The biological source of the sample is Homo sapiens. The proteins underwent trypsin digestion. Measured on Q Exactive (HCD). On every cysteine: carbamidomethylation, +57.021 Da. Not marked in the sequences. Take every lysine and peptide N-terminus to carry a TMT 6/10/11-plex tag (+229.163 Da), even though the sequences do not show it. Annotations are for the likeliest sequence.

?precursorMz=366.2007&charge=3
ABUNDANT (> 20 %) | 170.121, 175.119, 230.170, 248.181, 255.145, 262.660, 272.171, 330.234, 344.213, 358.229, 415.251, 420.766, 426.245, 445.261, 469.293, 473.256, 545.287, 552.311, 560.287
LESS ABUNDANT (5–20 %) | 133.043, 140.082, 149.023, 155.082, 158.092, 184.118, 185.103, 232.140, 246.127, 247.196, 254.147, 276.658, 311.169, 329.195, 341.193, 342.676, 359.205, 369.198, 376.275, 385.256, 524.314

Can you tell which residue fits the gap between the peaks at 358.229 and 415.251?
Taking the difference yields 57.022, in agreement with glycine (G), residue mass 57.021.

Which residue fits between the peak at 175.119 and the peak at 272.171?
Measured gap 97.052 versus residue mass 97.053: a match to proline (P).

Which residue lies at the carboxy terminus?
Residue: arginine (R).

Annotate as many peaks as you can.
175.12 is y1 +R, 272.17 is y2 +P, 385.26 is y3 +L, 545.29 is y4 +C, 358.23 is b1 +Q, 415.25 is b2 +G, 552.31 is b3 +H, 276.66 is b3²⁺, 158.09 is y1-NH3, 255.15 is y2-NH3, 330.23 is a1, 524.31 is a3, 133.04 is immonium C(cam), 230.17 is cleaved tag

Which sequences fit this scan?
1) QGHCLPR [confident]

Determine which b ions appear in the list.
b1, b2 and b3.

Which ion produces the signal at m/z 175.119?
m/z 175.119 is due to y1, that is, the last residue (R), charge 1+.

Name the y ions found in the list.
y1, y2, y3 and y4.